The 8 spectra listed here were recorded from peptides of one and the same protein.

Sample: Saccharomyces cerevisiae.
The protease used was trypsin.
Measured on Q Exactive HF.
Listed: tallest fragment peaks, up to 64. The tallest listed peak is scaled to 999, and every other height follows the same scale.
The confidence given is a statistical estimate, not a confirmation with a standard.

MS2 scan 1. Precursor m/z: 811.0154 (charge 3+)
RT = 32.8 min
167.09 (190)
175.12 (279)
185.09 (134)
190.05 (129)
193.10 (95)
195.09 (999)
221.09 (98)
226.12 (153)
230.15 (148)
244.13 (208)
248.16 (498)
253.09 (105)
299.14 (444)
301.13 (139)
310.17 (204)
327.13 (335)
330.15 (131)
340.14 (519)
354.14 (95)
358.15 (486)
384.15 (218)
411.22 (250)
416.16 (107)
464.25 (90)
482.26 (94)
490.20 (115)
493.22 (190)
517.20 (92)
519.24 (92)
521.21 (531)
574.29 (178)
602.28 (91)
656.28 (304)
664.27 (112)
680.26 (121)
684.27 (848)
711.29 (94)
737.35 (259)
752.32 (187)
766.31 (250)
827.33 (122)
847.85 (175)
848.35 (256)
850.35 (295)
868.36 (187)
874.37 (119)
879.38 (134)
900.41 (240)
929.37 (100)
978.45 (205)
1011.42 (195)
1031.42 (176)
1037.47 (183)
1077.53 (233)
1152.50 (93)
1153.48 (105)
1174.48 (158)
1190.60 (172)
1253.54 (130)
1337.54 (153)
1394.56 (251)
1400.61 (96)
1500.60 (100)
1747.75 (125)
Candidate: HGYYYPSYFTDHYYYYTK, 99%
Assignments: 167.09 is a2, 185.09 is PS internal, 193.10 is GY-CO internal, 195.09 is b2, 221.09 is GY internal, 230.15 is y2-H2O, 248.16 is y2, 253.09 is DH internal, 299.14 is YY-CO internal, 301.13 is HY internal, 327.13 is YY internal, 340.14 is b3-H2O, 354.14 is TDH internal, 358.15 is b3, 384.15 is GYY internal, 411.22 is y3, 416.16 is DHY internal, 490.20 is YYY internal, 493.22 is a4, 517.20 is TDHY internal, 519.24 is y7²⁺, 521.21 is b4, 574.29 is y4, 656.28 is a5, 684.27 is b5, 711.29 is PSYFTD internal, 737.35 is y5, 766.31 is b12²⁺, 847.85 is b13²⁺, 848.35 is b13²⁺+i, 850.35 is b7-H2O, 868.36 is b7, 900.41 is y6, 929.37 is b14²⁺, 1031.42 is b8, 1037.47 is y7, 1152.50 is y8, 1253.54 is y9, 1394.56 is b11, 1400.61 is y10, 1747.75 is y13

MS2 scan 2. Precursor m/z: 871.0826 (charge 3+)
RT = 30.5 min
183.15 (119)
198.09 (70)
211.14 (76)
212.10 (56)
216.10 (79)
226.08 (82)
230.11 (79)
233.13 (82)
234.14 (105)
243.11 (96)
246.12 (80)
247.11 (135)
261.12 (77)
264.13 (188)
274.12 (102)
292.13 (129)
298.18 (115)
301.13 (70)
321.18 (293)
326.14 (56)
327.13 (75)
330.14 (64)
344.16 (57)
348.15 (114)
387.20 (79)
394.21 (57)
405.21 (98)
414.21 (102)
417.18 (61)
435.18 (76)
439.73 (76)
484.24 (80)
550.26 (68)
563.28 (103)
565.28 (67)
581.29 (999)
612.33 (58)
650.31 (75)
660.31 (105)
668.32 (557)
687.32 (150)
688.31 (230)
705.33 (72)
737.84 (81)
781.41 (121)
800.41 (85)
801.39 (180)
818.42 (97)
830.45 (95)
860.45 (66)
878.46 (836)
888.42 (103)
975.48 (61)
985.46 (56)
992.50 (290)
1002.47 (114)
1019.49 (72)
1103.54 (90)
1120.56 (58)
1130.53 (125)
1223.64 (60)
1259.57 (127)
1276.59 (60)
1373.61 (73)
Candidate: QYIYHLSNQENTQNPLSPYSSK, 99%
Assignments: 183.15 is PL-CO internal, 198.09 is NT-H2O internal, 211.14 is PL internal, 212.10 is NP internal, 216.10 is NT internal, 230.11 is TQ internal, 233.13 is PY-CO internal, 234.14 is y2, 243.11 is NQ internal, 261.12 is PY internal, 264.13 is a2, 274.12 is b2-H2O, 292.13 is b2, 298.18 is PLS internal, 301.13 is YH internal, 321.18 is y3, 326.14 is NTQ-H2O internal, 330.14 is SNQ internal, 344.16 is NTQ internal, 348.15 is SPY internal, 387.20 is b3-H2O, 405.21 is b3, 414.21 is IYH internal, 435.18 is SPYS internal, 439.73 is y8²⁺, 484.24 is y4, 550.26 is b4-H2O, 563.28 is y5-H2O, 565.28 is b9-H2O²⁺, 581.29 is y5, 650.31 is y6-H2O, 668.32 is y6, 687.32 is b5-H2O, 688.31 is b5-NH3, 705.33 is b5, 737.84 is b12-NH3²⁺, 781.41 is y7, 800.41 is b6-H2O, 801.39 is b6-NH3, 818.42 is b6, 860.45 is y8-H2O, 878.46 is y8, 888.42 is b7-NH3, 975.48 is y9-NH3, 992.50 is y9, 1002.47 is b8-NH3, 1019.49 is b8, 1103.54 is y10-NH3, 1120.56 is y10, 1130.53 is b9-NH3, 1259.57 is b10-NH3, 1276.59 is b10, 1373.61 is b11-NH3

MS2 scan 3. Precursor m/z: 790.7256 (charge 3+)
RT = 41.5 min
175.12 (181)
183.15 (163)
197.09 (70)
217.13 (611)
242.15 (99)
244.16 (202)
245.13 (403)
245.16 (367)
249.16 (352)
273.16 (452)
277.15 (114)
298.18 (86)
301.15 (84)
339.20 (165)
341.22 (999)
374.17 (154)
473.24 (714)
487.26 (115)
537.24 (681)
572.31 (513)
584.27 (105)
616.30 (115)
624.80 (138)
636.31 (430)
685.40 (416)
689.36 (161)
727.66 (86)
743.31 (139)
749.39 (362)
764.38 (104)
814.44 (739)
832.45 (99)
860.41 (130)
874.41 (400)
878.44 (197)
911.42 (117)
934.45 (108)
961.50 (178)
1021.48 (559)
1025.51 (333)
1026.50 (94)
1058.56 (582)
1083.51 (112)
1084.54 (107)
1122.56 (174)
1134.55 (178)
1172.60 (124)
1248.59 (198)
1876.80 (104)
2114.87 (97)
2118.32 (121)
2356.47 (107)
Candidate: TGEETKDLFINPFELVSQM(+15.99)R, 99%
Assignments: 175.12 is y1, 374.17 is PFE internal, 473.24 is y4-CH4SO, 537.24 is y4, 572.31 is y5-CH4SO, 616.30 is b11-NH3²⁺, 624.80 is b11²⁺, 636.31 is y5, 685.40 is y6-CH4SO, 743.31 is b7-H2O, 749.39 is y6, 814.44 is y7-CH4SO, 860.41 is y7-H2O, 874.41 is b8, 878.44 is y7, 961.50 is y8-CH4SO, 1021.48 is b9, 1025.51 is y8, 1058.56 is y9-CH4SO, 1122.56 is y9, 1134.55 is b10, 1172.60 is y10-CH4SO, 1248.59 is b11

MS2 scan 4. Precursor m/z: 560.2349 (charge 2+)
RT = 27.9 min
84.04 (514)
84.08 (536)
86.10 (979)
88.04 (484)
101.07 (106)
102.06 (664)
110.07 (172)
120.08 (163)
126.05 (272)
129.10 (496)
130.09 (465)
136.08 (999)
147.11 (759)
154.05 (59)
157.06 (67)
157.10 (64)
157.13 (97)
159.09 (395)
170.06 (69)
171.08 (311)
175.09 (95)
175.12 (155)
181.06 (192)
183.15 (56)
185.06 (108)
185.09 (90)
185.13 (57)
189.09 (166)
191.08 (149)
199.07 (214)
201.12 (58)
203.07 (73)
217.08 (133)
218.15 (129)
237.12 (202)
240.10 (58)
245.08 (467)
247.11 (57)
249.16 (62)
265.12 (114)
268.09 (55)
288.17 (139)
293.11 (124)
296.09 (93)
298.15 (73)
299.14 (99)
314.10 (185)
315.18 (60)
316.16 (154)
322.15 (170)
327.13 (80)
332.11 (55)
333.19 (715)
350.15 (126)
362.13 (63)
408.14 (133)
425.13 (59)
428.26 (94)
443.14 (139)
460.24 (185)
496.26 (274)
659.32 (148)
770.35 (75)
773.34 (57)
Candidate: ESDEYYWK, 99%
Assignments: 84.04 is immonium E-H2O, 84.08 is immonium K-NH3, 88.04 is immonium D, 102.06 is a1, 129.10 is y1-H2O, 130.09 is y1-NH3, 136.08 is immonium Y, 147.11 is y1, 159.09 is immonium W, 185.06 is SD-H2O internal, 189.09 is a2, 199.07 is b2-H2O, 203.07 is SD internal, 217.08 is b2, 245.08 is DE internal, 265.12 is EY-CO internal, 293.11 is EY internal, 299.14 is YY-CO internal, 314.10 is b3-H2O, 315.18 is y2-H2O, 316.16 is y2-NH3, 322.15 is YW-CO internal, 327.13 is YY internal, 332.11 is b3, 333.19 is y2, 350.15 is YW internal, 408.14 is DEY internal, 443.14 is b4-H2O, 496.26 is y3, 659.32 is y4, 770.35 is y5-H2O

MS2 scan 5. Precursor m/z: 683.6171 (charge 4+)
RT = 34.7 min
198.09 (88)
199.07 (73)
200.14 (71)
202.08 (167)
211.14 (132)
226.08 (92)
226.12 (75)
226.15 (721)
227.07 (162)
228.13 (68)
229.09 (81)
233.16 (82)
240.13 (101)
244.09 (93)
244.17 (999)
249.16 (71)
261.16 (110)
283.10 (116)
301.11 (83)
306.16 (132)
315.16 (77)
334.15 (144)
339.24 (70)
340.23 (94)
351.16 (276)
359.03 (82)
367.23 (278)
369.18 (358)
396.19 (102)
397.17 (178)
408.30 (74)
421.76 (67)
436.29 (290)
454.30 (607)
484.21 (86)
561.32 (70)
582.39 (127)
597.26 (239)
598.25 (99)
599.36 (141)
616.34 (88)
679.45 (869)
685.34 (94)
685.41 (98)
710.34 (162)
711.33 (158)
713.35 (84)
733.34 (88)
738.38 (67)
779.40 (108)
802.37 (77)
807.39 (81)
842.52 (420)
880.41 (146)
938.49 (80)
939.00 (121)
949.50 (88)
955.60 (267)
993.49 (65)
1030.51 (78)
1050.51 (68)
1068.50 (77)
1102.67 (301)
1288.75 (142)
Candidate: QDGISNIKNDTEKWFLYPKPLPK, 99%
Assignments: 200.14 is NI-CO internal, 202.08 is SN internal, 211.14 is PL internal, 226.08 is b2-H2O, 226.15 is y2-H2O, 227.07 is b2-NH3, 228.13 is NI internal, 233.16 is FL-CO internal, 244.09 is b2, 244.17 is y2, 261.16 is FL internal, 283.10 is b3-H2O, 301.11 is b3, 306.16 is WF-CO internal, 315.16 is ISN internal, 334.15 is WF internal, 339.24 is y3-H2O, 340.23 is y6²⁺, 396.19 is b4-H2O, 397.17 is b4-NH3, 421.76 is y7²⁺, 436.29 is y4-H2O, 454.30 is y4, 484.21 is b5-NH3, 582.39 is y5, 597.26 is b6-H2O, 679.45 is y6, 710.34 is b7-H2O, 711.33 is b7-NH3, 713.35 is b13-H2O²⁺, 842.52 is y7, 880.41 is b15-NH3²⁺, 955.60 is y8, 1068.50 is b10-NH3, 1102.67 is y9, 1288.75 is y10

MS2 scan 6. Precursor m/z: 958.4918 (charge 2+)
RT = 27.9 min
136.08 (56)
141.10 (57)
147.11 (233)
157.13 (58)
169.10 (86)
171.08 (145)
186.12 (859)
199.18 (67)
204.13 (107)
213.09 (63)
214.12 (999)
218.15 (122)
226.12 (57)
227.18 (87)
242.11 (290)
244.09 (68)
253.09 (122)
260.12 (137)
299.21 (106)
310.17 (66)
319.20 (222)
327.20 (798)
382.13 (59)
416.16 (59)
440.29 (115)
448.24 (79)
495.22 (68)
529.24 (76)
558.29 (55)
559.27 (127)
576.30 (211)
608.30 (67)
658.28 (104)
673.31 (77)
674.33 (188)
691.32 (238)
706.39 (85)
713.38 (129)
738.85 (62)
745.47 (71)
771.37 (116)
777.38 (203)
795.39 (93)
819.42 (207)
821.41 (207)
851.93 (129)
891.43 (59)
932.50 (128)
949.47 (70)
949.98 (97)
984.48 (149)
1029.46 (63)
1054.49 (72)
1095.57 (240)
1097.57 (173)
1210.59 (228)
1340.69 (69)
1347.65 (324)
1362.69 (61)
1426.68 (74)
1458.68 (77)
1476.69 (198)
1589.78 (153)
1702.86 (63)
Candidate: NVLLEHDYLKDQETAK, 99%
Assignments: 136.08 is immonium Y, 147.11 is y1, 186.12 is a2, 199.18 is LL-CO internal, 214.12 is b2, 218.15 is y2, 227.18 is LL internal, 244.09 is DQ internal, 253.09 is HD internal, 299.21 is a3, 310.17 is b3-NH3, 319.20 is y3, 327.20 is b3, 382.13 is EHD internal, 416.16 is HDY internal, 440.29 is b4, 448.24 is y4, 495.22 is LEHD internal, 529.24 is HDYL internal, 558.29 is y5-H2O, 559.27 is y5-NH3, 576.30 is y5, 673.31 is y6-H2O, 674.33 is y11²⁺, 691.32 is y6, 706.39 is b6, 738.85 is y12²⁺, 795.39 is y13²⁺, 819.42 is y7, 821.41 is b7, 851.93 is y14²⁺, 932.50 is y8, 949.98 is prec-NH3²⁺, 984.48 is b8, 1095.57 is y9, 1097.57 is b9, 1210.59 is y10, 1340.69 is b11, 1347.65 is y11, 1458.68 is y12-H2O, 1476.69 is y12, 1589.78 is y13, 1702.86 is y14

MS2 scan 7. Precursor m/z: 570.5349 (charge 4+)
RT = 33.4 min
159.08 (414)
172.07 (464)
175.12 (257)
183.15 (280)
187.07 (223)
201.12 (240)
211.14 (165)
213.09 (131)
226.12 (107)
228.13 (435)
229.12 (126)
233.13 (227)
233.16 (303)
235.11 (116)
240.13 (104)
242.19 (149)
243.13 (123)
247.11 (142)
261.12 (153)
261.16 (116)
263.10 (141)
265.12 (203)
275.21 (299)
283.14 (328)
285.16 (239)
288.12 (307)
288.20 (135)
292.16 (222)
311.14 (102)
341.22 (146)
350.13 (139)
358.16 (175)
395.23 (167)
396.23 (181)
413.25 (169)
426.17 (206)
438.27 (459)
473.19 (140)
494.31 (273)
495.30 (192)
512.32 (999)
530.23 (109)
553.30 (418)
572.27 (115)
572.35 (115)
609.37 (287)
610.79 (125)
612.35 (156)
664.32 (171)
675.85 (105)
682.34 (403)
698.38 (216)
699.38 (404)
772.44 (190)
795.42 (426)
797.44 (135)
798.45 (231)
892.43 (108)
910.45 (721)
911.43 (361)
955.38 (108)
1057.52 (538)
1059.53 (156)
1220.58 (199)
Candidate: GNIKVPYTGEYFDLEDYKK, 99%
Assignments: 159.08 is TG internal, 172.07 is b2, 187.07 is GE internal, 201.12 is DL-CO internal, 228.13 is NI internal, 229.12 is DL internal, 233.13 is PY-CO internal, 235.11 is FD-CO internal, 242.19 is IK internal, 243.13 is LE internal, 247.11 is YT-H2O internal, 261.12 is PY internal, 263.10 is FD internal, 265.12 is YT internal, 275.21 is y2, 283.14 is YF-CO internal, 285.16 is b3, 288.12 is TGE internal, 292.16 is YK internal, 311.14 is YF internal, 350.13 is GEY internal, 358.16 is DLE internal, 396.23 is b4-NH3, 413.25 is b4, 426.17 is YFD internal, 438.27 is y3, 473.19 is DLED internal, 494.31 is b5-H2O, 495.30 is b5-NH3, 512.32 is b5, 553.30 is y4, 609.37 is b6, 610.79 is y9²⁺, 664.32 is y5-H2O, 682.34 is y5, 772.44 is b7, 795.42 is y6, 892.43 is y7-H2O, 910.45 is y7, 1057.52 is y8, 1220.58 is y9

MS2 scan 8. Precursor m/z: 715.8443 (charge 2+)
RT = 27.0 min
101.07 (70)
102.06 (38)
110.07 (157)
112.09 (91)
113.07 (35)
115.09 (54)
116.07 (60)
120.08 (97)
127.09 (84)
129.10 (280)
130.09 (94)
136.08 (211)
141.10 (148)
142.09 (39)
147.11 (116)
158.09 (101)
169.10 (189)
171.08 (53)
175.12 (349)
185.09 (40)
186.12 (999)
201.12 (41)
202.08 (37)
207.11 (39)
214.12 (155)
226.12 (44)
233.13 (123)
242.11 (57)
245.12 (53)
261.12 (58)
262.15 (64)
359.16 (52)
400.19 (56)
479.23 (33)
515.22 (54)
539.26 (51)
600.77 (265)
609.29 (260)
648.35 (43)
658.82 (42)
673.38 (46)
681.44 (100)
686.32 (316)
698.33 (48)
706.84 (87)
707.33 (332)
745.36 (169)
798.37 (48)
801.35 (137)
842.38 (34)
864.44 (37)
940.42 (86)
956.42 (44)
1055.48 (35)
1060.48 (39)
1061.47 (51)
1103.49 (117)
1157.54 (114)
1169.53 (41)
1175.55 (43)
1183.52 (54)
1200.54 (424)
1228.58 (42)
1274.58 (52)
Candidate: NVPYRDFYNSR, 99%
Assignments: 112.09 is immonium R-NH3, 120.08 is immonium F, 136.08 is immonium Y, 158.09 is y1-NH3, 175.12 is y1, 186.12 is a2, 202.08 is NS internal, 214.12 is b2, 233.13 is PY-CO internal, 245.12 is y2-NH3, 261.12 is PY internal, 262.15 is y2, 359.16 is y3-NH3, 479.23 is y7²⁺, 539.26 is y4, 600.77 is y9-NH3²⁺, 609.29 is y9²⁺, 658.82 is y10²⁺, 686.32 is y5, 706.84 is prec-H2O²⁺, 707.33 is prec-NH3²⁺, 745.36 is b6, 801.35 is y6, 842.38 is PYRDFY internal, 940.42 is y7-NH3, 1103.49 is y8-NH3, 1169.53 is b9, 1200.54 is y9-NH3

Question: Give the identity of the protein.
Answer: Inactive deaminase YJL070C (YJL070C, P40361).

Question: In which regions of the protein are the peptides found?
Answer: TGEETKDLFINPFELVSQMR (114-133), QDGISNIKNDTEKWFLYPKPLPK (142-164), HGYYYPSYFTDHYYYYTK (199-216), GNIKVPYTGEYFDLEDYKK (223-241), QYIYHLSNQENTQNPLSPYSSK (242-263), NVPYRDFYNSR (329-339), ESDEYYWK (581-588), NVLLEHDYLKDQETAK (722-737).

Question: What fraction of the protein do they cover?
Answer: Of the 888 residues in the protein, the peptides cover 137, or 15%.